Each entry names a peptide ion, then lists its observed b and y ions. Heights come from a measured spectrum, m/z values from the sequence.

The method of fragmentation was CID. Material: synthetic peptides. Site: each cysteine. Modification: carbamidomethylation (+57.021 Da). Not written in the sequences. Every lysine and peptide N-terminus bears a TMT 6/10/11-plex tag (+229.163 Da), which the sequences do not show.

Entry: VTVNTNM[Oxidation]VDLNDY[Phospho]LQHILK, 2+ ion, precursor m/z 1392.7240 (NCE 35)
430.286  0.040 "b2" | 489.360  0.300 "y2" | 529.355  0.120 "b3" | 602.444  0.160 "y3" | 643.398  0.110 "b4" |
739.503  0.190 "y4" | 744.445  0.140 "b5" | 840.932  0.050 "y11 2+" | 858.488  0.250 "b6" | 867.561  0.150 "y5" |
890.466  0.070 "y12 2+" | 963.984  0.100 "y13 2+" | 980.645  0.080 "y6" | 1005.524  0.110 "b7" | 1021.005  0.150 "y14 2+" |
1071.529  0.060 "y15 2+" | 1092.006  0.200 "b16 2+" | 1104.592  0.300 "b8" | 1128.550  0.130 "y16 2+" | 1148.548  0.110 "b17 2+" |
1178.084  0.090 "y17 2+" | 1205.090  0.230 "b18 2+" | 1219.619  1.000 "b9" | 1223.675  0.590 "y7" | 1228.608  0.310 "y18 2+" |
1332.703  0.410 "b10" | 1338.702  0.680 "y8" | 1446.746  0.120 "b11" | 1452.745  0.280 "y9" | 1561.773  0.310 "b12" |
1565.829  0.960 "y10" | 1680.856  0.290 "y11" | 1779.924  0.110 "y12" | 1804.803  0.030 "b13" | 1917.887  0.080 "b14" |
1926.960  0.050 "y13"

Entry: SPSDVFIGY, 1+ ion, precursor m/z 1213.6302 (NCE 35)
501.287  0.040 "b3" | 598.324  0.050 "y5" | 616.314  1.000 "b4" | 715.382  0.540 "b5" | 862.451  0.980 "b6" |
897.435  0.170 "y8" | 975.535  0.990 "b7" | 1032.556  0.440 "b8"

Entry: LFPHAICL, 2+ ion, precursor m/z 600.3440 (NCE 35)
292.133  0.260 "y2" | 343.254  0.020 "b1" | 362.721  0.450 "b4 2+" | 398.239  1.000 "b5 2+" | 405.217  0.080 "y3" |
454.781  0.370 "b6 2+" | 476.254  0.030 "y4" | 490.323  0.170 "b2" | 534.797  0.900 "b7 2+" | 587.375  0.040 "b3" |
710.365  0.070 "y6" | 724.434  0.220 "b4" | 795.471  0.290 "b5" | 857.434  0.020 "y7" | 908.556  0.440 "b6"

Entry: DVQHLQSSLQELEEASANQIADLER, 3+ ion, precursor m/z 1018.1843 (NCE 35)
304.162  0.010 "y2" | 345.197  0.050 "b1" | 355.195  0.040 "b4 2+" | 411.737  0.030 "b5 2+" | 417.246  0.160 "y3" |
444.266  0.040 "b2" | 475.766  0.130 "b6 2+" | 515.270  0.010 "y9 2+" | 519.282  0.070 "b7 2+" | 532.273  0.210 "y4" |
562.799  0.030 "b8 2+" | 572.324  0.160 "b3" | 603.310  0.350 "y5" | 619.341  0.050 "b9 2+" | 658.826  0.020 "y12 2+" |
683.370  0.240 "b10 2+" | 709.383  0.160 "b4" | 716.394  0.250 "y6" | 747.891  0.650 "b11 2+" | 804.433  0.440 "b12 2+" |
822.467  0.220 "b5" | 844.452  0.170 "y7" | 868.954  0.650 "b13 2+" | 908.440  0.010 "y16 2+" | 933.476  0.930 "b14 2+" |
950.526  0.210 "b6" | 958.495  0.740 "y8" | 964.982  0.030 "y17 2+" | 968.994  0.910 "b15 2+" | 1029.532  0.520 "y9" |
1037.558  0.060 "b7" | 1048.029  0.100 "b17 2+" | 1052.014  0.010 "y19 2+" | 1105.050  0.180 "b18 2+" | 1116.043  0.030 "y20 2+" |
1116.564  1.000 "y10" | 1124.590  0.040 "b8" | 1169.080  0.350 "b19 2+" | 1172.585  0.030 "y21 2+" | 1187.601  0.510 "y11" |
1225.622  0.840 "b20 2+" | 1237.674  0.130 "b9" | 1241.114  0.020 "y22 2+" | 1261.140  0.690 "b21 2+" | 1316.644  0.350 "y12" |
1318.654  0.370 "b22 2+" | 1354.678  0.010 "y24 2+" | 1365.732  0.090 "b10" | 1375.196  0.290 "b23 2+" | 1439.717  0.430 "b24 2+" |
1445.687  0.260 "y13" | 1494.775  0.060 "b11" | 1558.771  0.110 "y14" | 1607.859  0.040 "b12" | 1687.813  0.060 "y15" |
1736.902  0.020 "b13" | 1815.872  0.020 "y16" | 1865.944  0.010 "b14" | 1928.956  0.010 "y17" | 1936.981  0.010 "b15"

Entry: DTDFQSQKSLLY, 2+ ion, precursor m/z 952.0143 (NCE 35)
345.197  0.040 "b1" | 446.245  0.020 "b2" | 561.272  0.300 "b3" | 704.877  0.170 "b8 2+" | 708.340  0.040 "b4" |
748.393  0.270 "b9 2+" | 804.935  0.630 "b10 2+" | 836.399  0.070 "b5" | 852.539  0.100 "y5" | 861.477  1.000 "b11 2+" |
923.431  0.030 "b6" | 980.598  0.020 "y6" | 1051.489  0.030 "b7" | 1067.630  0.070 "y7" | 1195.688  0.040 "y8" |
1342.757  0.230 "y9" | 1457.784  0.020 "y10" | 1558.831  0.040 "y11"

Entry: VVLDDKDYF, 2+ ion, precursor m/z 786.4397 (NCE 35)
329.150  0.100 "y2" | 428.307  0.090 "b2" | 541.391  0.050 "b3" | 564.855  0.040 "b6 2+" | 622.369  1.000 "b7 2+" |
656.418  0.250 "b4" | 703.900  0.180 "b8 2+" | 771.445  0.210 "b5" | 801.434  0.220 "y4" | 916.461  0.220 "y5" |
1031.488  0.080 "y6" | 1144.572  0.100 "y7" | 1243.730  0.150 "b7"

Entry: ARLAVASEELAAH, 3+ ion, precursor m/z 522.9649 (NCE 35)
156.077  0.080 "y1" | 227.114  0.040 "y2" | 298.151  0.010 "y3" | 411.235  0.020 "y4" | 449.787  0.020 "b7 2+" |
514.309  0.050 "b8 2+" | 578.830  0.280 "b9 2+" | 635.372  0.360 "b10 2+" | 670.890  0.970 "b11 2+" | 706.409  1.000 "b12 2+" |
1156.652  0.010 "b9"

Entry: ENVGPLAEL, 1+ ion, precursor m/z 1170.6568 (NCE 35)
359.213  0.050 "b1" | 445.266  0.040 "y4" | 473.256  0.240 "b2" | 542.318  0.030 "y5" | 572.324  0.410 "b3" |
599.340  0.030 "y6" | 629.346  0.320 "b4" | 698.408  0.020 "y7" | 726.398  0.070 "b5" | 812.451  0.050 "y8" |
839.482  0.460 "b6" | 910.520  0.670 "b7" | 1039.562  1.000 "b8"

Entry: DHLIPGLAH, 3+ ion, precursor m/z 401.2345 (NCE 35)
156.077  0.060 "y1" | 227.114  0.020 "y2" | 247.640  0.410 "y5 2+" | 298.174  0.400 "b3 2+" | 304.182  0.030 "y6 2+" |
345.197  0.060 "b1" | 354.716  0.940 "b4 2+" | 429.253  0.010 "y8 2+" | 482.256  0.100 "b2" | 488.295  0.050 "b7 2+" |
494.272  1.000 "y5" | 523.813  0.080 "b8 2+" | 595.340  0.220 "b3" | 607.356  0.040 "y6" | 708.424  0.150 "b4"

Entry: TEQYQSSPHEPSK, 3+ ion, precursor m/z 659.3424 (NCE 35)
331.218  0.010 "b1" | 345.205  0.010 "y4 2+" | 376.276  0.120 "y1" | 413.735  0.040 "y5 2+" | 460.260  0.030 "b2" |
462.261  0.120 "y6 2+" | 463.308  0.060 "y2" | 505.777  0.010 "y7 2+" | 549.293  0.030 "y8 2+" | 560.361  1.000 "y3" |
588.319  0.100 "b3" | 613.322  0.030 "y9 2+" | 644.312  0.380 "b9 2+" | 689.403  0.180 "y4" | 694.854  0.210 "y10 2+" |
708.833  0.730 "b10 2+" | 751.382  0.070 "b4" | 757.360  0.020 "b11 2+" | 758.883  0.020 "y11 2+" | 800.876  0.010 "b12 2+" |
823.405  0.030 "y12 2+" | 826.462  0.060 "y5" | 879.441  0.110 "b5" | 923.515  0.080 "y6" | 966.473  0.060 "b6" |
1053.505  0.260 "b7" | 1150.558  0.010 "b8"

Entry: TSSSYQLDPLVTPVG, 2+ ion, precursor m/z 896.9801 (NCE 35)
272.160  0.080 "y3" | 373.208  0.480 "y4" | 472.277  0.030 "y5" | 592.314  0.020 "b4" | 682.413  0.230 "y7" |
755.377  0.050 "b5" | 797.440  0.190 "y8" | 910.524  0.020 "y9" | 996.520  0.220 "b7" | 1038.583  0.030 "y10" |
1111.547  0.350 "b8" | 1201.646  0.010 "y11" | 1321.684  0.060 "b10" | 1420.752  1.000 "b11" | 1521.800  0.360 "b12"

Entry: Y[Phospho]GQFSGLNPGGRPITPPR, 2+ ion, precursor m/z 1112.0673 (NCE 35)
369.224  0.200 "y3" | 470.272  0.090 "y4" | 473.200  0.060 "b1" | 524.307  0.010 "y10 2+" | 530.221  0.040 "b2" |
583.356  0.010 "y5" | 658.280  0.080 "b3" | 666.381  0.020 "y13 2+" | 680.409  0.390 "y6" | 709.897  0.020 "y14 2+" |
772.366  0.020 "b12 2+" | 783.431  0.040 "y15 2+" | 805.348  0.100 "b4" | 820.893  0.030 "b13 2+" | 836.510  0.040 "y7" |
847.460  0.060 "y16 2+" | 875.971  0.150 "y17 2+" | 877.435  0.050 "b14 2+" | 892.380  0.080 "b5" | 893.532  0.110 "y8" |
927.959  0.040 "b15 2+" | 949.402  0.060 "b6" | 950.553  0.060 "y9" | 976.485  0.090 "b16 2+" | 1025.011  0.140 "b17 2+" |
1047.606  1.000 "y10" | 1161.649  0.170 "y11" | 1176.529  0.750 "b8" | 1273.582  0.020 "b9" | 1274.733  0.040 "y12" |
1330.603  0.070 "b10" | 1331.754  0.170 "y13" | 1387.625  0.040 "b11" | 1418.786  0.080 "y14" | 1543.726  0.280 "b12" |
1565.855  0.040 "y15" | 1693.913  0.020 "y16" | 1750.935  0.020 "y17" | 1753.862  0.110 "b14" | 1854.910  0.050 "b15" |
1951.963  0.040 "b16"

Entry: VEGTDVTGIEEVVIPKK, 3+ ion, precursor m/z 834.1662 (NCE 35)
329.239  0.120 "b1" | 376.276  0.520 "y1" | 458.281  0.140 "b2" | 472.339  0.580 "y4 2+" | 515.303  0.030 "b3" |
521.873  0.170 "y5 2+" | 571.407  0.390 "y6 2+" | 616.350  0.250 "b4" | 635.929  0.270 "y7 2+" | 700.450  0.160 "y8 2+" |
731.377  0.840 "b5" | 733.534  0.200 "y2" | 756.992  0.070 "y9 2+" | 785.503  0.100 "y10 2+" | 830.446  0.020 "b6" |
885.561  0.380 "y12 2+" | 931.493  0.410 "b7" | 943.074  0.110 "y13 2+" | 943.670  1.000 "y4" | 988.515  0.710 "b8" |
993.598  0.020 "y14 2+" | 1022.109  0.240 "y15 2+" | 1042.739  0.580 "y5" | 1063.111  0.210 "b16 2+" | 1086.630  0.220 "y16 2+" |
1101.599  0.650 "b9" | 1141.807  0.150 "y6" | 1230.641  0.230 "b10" | 1270.850  0.060 "y7" | 1359.684  0.320 "b11" |
1399.892  0.070 "y8" | 1458.753  0.110 "b12" | 1512.977  0.020 "y9" | 1557.821  0.180 "b13" | 1569.998  0.020 "y10" |
1670.905  0.160 "b14"

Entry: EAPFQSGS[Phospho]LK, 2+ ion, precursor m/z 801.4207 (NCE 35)
359.213  0.710 "b1" | 376.276  0.860 "y1" | 400.709  0.100 "y5 2+" | 430.250  1.000 "b2" | 489.360  1.000 "y2" |
527.303  0.170 "b3" | 538.273  0.020 "y7 2+" | 586.799  0.140 "y8 2+" | 622.318  0.040 "y9 2+" | 656.358  0.150 "y3" |
674.371  0.300 "b4" | 713.380  0.090 "y4" | 802.430  0.030 "b5" | 889.462  0.200 "b6" | 928.470  0.060 "y6" |
946.483  0.110 "b7" | 1075.539  0.350 "y7" | 1113.482  0.170 "b8" | 1172.591  0.470 "y8" | 1226.566  0.230 "b9" |
1243.629  0.320 "y9"